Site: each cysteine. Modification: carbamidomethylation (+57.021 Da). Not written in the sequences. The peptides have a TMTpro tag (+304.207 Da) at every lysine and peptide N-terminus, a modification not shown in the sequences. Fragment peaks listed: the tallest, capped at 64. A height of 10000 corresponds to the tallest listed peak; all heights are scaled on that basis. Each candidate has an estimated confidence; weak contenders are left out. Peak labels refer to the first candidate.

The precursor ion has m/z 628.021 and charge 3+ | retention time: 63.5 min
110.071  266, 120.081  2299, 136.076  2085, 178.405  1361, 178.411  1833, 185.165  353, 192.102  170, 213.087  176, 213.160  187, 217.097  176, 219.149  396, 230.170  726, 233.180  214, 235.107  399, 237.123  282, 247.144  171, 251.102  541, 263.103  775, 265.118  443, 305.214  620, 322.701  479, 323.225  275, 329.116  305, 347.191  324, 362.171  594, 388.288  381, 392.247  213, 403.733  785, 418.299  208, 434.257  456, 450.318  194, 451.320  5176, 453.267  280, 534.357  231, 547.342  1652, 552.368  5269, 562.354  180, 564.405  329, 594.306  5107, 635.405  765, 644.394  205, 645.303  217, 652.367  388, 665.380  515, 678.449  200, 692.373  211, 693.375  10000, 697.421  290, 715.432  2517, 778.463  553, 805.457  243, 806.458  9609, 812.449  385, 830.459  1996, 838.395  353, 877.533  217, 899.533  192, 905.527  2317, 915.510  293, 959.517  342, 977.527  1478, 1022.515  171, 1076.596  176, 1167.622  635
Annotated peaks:
m/z 451.320: y1
m/z 552.368: y2
m/z 715.432: y3
m/z 830.459: y4
m/z 977.527: y5
m/z 1076.596: y6
m/z 392.247: b1
m/z 594.306: b3
m/z 693.375: b4
m/z 806.458: b5
m/z 905.527: b6
m/z 1167.622: b8
m/z 534.357: y2-H2O
m/z 697.421: y3-H2O
m/z 812.449: y4-H2O
m/z 959.517: y5-H2O
m/z 665.380: a4
m/z 778.463: a5
m/z 877.533: a6
m/z 185.165: int. VL-CO
m/z 213.160: int. VL
m/z 219.149: int. VF-CO
m/z 235.107: int. FD-CO
m/z 237.123: int. YT-CO
m/z 247.144: int. VF
m/z 263.103: int. FD
m/z 265.118: int. YT
m/z 362.171: int. VFD
m/z 120.081: imm F
m/z 136.076: imm Y
m/z 305.214: cleaved tag
Rank 1: SSDVLVFDYTK
Reliability: 99%
Runners-up: none
Modified residues: only the fixed ones | Chemical formula: C74[13C]14H138N14[15N]4O26 | Calculated monoisotopic mass: 1881.0381 Da | Share of listed intensity explained: 79% | Bonds covered: 9 of 10 | Neutral mass: 1881.041 Da | Termini: one end was not made by the enzyme | Stretches of unproven order: S2-D3

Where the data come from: Sample from Homo sapiens. Conditions of this sample: strain: HCT116; material: cell lysate; extract: soluble fraction after 48-58 °C heat gradient; multiplexed treatments: water control, O-acetyl-ADP-ribose, ADP-ribose, nicotinamide, NAD, AMP (1 mM each). Proteins were cut into peptides with trypsin. MS/MS on Orbitrap Fusion Lumos, fragmentation by HCD.